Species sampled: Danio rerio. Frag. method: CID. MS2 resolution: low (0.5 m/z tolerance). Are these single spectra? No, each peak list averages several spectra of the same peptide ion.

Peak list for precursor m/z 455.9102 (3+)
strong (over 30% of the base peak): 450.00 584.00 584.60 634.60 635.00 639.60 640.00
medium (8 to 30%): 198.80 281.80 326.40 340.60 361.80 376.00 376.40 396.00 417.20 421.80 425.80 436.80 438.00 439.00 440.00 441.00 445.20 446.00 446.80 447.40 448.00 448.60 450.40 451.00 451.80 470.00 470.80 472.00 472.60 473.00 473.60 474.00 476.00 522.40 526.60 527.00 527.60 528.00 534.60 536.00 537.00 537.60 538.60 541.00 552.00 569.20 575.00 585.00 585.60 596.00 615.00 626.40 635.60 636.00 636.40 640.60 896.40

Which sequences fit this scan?
PTDRPLASAYFK (confident, 99%)

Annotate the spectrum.
* 634.60 = y11^2
* 584.00 = y10^2
* 450.00 = precursor-18^3
* 527.00 = y9^2
* 537.00 = b10^2
* 376.40 = b7^2
* 340.60 = b6^2
* 896.40 = y8